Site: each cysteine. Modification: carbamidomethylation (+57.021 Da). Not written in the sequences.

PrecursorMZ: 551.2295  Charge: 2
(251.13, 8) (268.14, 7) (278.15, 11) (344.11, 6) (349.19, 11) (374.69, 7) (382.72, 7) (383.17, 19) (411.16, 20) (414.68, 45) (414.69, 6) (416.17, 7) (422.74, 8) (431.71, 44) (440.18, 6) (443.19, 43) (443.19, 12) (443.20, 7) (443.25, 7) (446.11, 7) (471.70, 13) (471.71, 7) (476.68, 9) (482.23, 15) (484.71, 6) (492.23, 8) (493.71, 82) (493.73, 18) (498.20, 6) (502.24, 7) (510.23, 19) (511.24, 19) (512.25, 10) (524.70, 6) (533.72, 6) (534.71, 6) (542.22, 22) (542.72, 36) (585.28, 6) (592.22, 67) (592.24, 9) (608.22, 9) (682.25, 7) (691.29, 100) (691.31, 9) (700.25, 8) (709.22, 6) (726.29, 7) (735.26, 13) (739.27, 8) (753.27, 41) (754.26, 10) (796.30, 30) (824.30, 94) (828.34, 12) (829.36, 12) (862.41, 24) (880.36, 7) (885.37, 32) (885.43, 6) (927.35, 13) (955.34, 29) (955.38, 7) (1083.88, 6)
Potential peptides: {"DTGHVY[+79.9663]AMK": 0.99}
PTMs: phosphorylation on Y6
Molecular formula: C44H69N12O17PS
Precursor error: +7.5 ppm
Cleavages seen: 8 of 8
Protein: Serine/threonine-protein kinase 38 (STK38, Q15208)
Neutral mass: 1100.444 Da
Residues whose order the peaks leave open: none
Peaks accounted for:
(251.13, 8)[?] (268.14, 7)[?] (278.15, 11)[y2+] (344.11, 6)[?] (349.19, 11)[y3+] (374.69, 7)[?] (382.72, 7)[?] (383.17, 19)[a4+] (411.16, 20)[b4+] (414.68, 45)[y6++] (414.69, 6)[?] (416.17, 7)[?] (422.74, 8)[?] (431.71, 44)[?] (440.18, 6)[?] (443.19, 43)[y7++] (443.19, 12)[?] (443.20, 7)[?] (443.25, 7)[?] (446.11, 7)[int. Y[+79.9663]AM] (471.70, 13)[?] (471.71, 7)[?] (476.68, 9)[?] (482.23, 15)[a5+] (484.71, 6)[y8-H2O++] (492.23, 8)[b5-H2O+] (493.71, 82)[y8++] (493.73, 18)[?] (498.20, 6)[?] (502.24, 7)[precursor-H3PO4++] (510.23, 19)[b5+] (511.24, 19)[?] (512.25, 10)[?] (524.70, 6)[?] (533.72, 6)[?] (534.71, 6)[?] (542.22, 22)[precursor-H2O++] (542.72, 36)[precursor-NH3++] (585.28, 6)[?] (592.22, 67)[y4+] (592.24, 9)[?] (608.22, 9)[?] (682.25, 7)[?] (691.29, 100)[y5+] (691.31, 9)[?] (700.25, 8)[?] (709.22, 6)[?] (726.29, 7)[?] (735.26, 13)[b6-H2O+] (739.27, 8)[?] (753.27, 41)[b6+] (754.26, 10)[?] (796.30, 30)[a7+] (824.30, 94)[b7+] (828.34, 12)[y6+] (829.36, 12)[?] (862.41, 24)[?] (880.36, 7)[?] (885.37, 32)[y7+] (885.43, 6)[?] (927.35, 13)[a8+] (955.34, 29)[b8+] (955.38, 7)[?] (1083.88, 6)[?]

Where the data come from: Species of origin: Homo sapiens. The proteins underwent trypsin digestion.